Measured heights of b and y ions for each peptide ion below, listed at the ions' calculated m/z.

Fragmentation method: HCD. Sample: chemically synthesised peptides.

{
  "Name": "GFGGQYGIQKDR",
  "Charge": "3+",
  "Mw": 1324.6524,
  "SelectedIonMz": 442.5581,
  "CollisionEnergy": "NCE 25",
  "peak_list": [[175.1190, 3, "y1"], [205.0972, 8, "b2"], [290.1459, 1, "y2"], [358.7061, 1, "y6^2"], [418.2408, 2, "y3"], [440.2378, 5, "y7^2"], [504.2671, 2, "y8^2"], [532.7778, 8, "y9^2"], [546.2994, 4, "y4"], [561.2885, 100, "y10^2"], [659.3835, 2, "y5"], [716.4050, 8, "y6"], [879.4683, 5, "y7"]]
}

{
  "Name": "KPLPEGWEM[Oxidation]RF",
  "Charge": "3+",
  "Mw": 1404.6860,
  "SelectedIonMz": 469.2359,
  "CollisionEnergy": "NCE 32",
  "peak_list": [[166.0863, 17, "y1"], [226.1550, 23, "b2"], [235.1150, 1, "y3^2"], [283.1708, 3, "b5^2"], [299.6363, 2, "y4^2"], [322.1874, 11, "y2"], [339.2391, 66, "b3"], [392.6760, 5, "y5^2"], [404.7213, 2, "b7^2"], [436.2918, 21, "b4"], [469.2228, 65, "y3"], [565.3344, 22, "b5"], [598.2654, 100, "y4"], [622.3559, 67, "b6"], [784.3447, 10, "y5"], [808.4352, 16, "b7"], [841.3661, 15, "y6"], [970.4088, 3, "y7"], [1067.4615, 1, "y8"]]
}

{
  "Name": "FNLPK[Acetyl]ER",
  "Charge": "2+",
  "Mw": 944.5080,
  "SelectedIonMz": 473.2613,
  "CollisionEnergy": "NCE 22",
  "peak_list": [[175.1190, 2, "y1"], [262.1186, 68, "b2"], [286.1635, 8, "y4^2"], [304.1616, 1, "y2"], [342.7056, 13, "y5^2"], [375.2027, 21, "b3"], [399.7271, 2, "y6^2"], [474.2671, 6, "y3"], [571.3198, 100, "y4"], [684.4039, 31, "y5"], [798.4468, 7, "y6"]]
}

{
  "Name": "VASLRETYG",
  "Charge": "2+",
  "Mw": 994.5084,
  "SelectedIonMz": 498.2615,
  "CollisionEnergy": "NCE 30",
  "peak_list": [[171.1128, 35, "b2"], [239.1026, 14, "y2"], [258.1448, 3, "b3"], [379.2138, 2, "b7^2"], [527.3300, 2, "b5"], [625.2940, 7, "y5"], [656.3726, 2, "b6"], [738.3781, 9, "y6"], [757.4203, 23, "b7"], [825.4101, 100, "y7"], [896.4472, 41, "y8"], [920.4836, 1, "b8"]]
}

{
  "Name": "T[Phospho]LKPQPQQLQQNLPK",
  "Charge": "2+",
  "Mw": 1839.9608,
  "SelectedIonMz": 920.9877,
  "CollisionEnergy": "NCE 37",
  "peak_list": [[147.1128, 19, "y1"], [244.1656, 100, "y2"], [357.2496, 10, "y3"], [471.2926, 8, "y4"], [597.3355, 28, "y10^2"], [599.3511, 14, "y5"], [709.8912, 7, "y12^2"], [727.4097, 15, "y6"], [773.9387, 11, "y13^2"], [840.4938, 13, "y7"], [968.5524, 14, "y8"], [1193.6637, 89, "y10"], [1418.7750, 48, "y12"]]
}

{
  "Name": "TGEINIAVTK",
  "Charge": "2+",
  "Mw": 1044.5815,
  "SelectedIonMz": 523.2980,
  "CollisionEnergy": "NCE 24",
  "peak_list": [[147.1128, 10, "y1"], [159.0764, 64, "b2"], [248.1605, 40, "y2"], [288.1190, 100, "b3"], [323.2001, 2, "y6^2"], [347.2289, 19, "y3"], [379.7422, 4, "y7^2"], [401.2031, 21, "b4"], [418.2660, 46, "y4"], [444.2635, 9, "y8^2"], [472.7742, 6, "y9^2"], [515.2460, 7, "b5"], [531.3501, 21, "y5"], [628.3301, 7, "b6"], [645.3930, 96, "y6"], [699.3672, 5, "b7"], [758.4771, 79, "y7"], [798.4356, 7, "b8"], [887.5197, 36, "y8"], [899.4833, 2, "b9"], [944.5411, 24, "y9"]]
}